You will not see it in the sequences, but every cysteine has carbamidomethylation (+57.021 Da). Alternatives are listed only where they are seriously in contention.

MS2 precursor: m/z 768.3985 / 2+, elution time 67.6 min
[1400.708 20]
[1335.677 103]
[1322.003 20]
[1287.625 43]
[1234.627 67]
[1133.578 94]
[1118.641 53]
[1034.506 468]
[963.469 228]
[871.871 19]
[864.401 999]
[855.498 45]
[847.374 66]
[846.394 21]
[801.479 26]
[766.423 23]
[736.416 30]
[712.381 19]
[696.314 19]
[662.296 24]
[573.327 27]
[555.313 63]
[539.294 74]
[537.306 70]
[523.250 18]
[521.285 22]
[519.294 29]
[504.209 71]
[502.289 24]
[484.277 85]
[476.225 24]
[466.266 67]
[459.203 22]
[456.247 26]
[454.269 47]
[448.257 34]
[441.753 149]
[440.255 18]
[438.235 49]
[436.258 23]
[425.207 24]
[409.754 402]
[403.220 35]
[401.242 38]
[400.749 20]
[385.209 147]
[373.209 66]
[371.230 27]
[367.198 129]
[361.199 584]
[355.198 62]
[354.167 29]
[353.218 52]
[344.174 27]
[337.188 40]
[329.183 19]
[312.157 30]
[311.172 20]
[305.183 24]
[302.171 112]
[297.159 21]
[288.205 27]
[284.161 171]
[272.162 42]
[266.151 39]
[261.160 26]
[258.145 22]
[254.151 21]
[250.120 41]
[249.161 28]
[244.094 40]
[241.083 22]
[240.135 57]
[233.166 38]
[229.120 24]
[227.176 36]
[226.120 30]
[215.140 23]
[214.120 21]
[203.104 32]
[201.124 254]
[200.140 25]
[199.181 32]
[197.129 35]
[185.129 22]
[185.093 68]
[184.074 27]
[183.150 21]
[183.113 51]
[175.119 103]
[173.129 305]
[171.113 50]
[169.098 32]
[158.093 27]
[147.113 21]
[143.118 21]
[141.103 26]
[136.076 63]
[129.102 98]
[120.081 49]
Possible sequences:
- TVTTVAVPAGYDWR 0.99
Mods: none
Molecular formula: C70H106N18O21
Calculated mass: 1534.7780 Da
Error: +2.9 ppm
Share of listed intensity explained: 65%
Protein: Alanine--glyoxylate aminotransferase (AGXT, P21549)
Organism: Homo sapiens
Measured neutral mass: 1534.782 Da
Order not fixed by the main ion series: T1-V2, P8-A9, G10-Y11
Assignments:
175.119 y1
361.199 y2
476.225 y3
696.314 y5
864.401 y7
963.469 y8
1034.506 y9
1133.578 y10
1234.627 y11
1335.677 y12
201.124 b2
302.171 b3
403.220 b4
502.289 b5
573.327 b6
158.093 y1-NH3
344.174 y2-NH3
459.203 y3-NH3
846.394 y7-H2O
847.374 y7-NH3
183.113 b2-H2O
284.161 b3-H2O
385.209 b4-H2O
484.277 b5-H2O
555.313 b6-H2O
173.129 a2
141.103 internal-PA-CO
143.118 internal-VA-CO
169.098 internal-PA
171.113 internal-VA
185.093 internal-TT-H2O
197.129 internal-VP
203.104 internal-TT
226.120 internal-PAG
254.151 internal-TVA-H2O
272.162 internal-TVA
371.230 internal-TVAV
373.209 internal-TTVA
401.242 internal-VTTV
504.209 internal-PAGYD
136.076 Imm-Y

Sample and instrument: The origin of the sample is Homo sapiens. Sample details: clinical group: histologically normal; time: fetal; material: liver; extract: basic reversed-phase peptide fractionation; method: basic reversed-phase fractionation, LTQ Orbitrap Elite; fraction: 12. MS2 fragmentation method: HCD.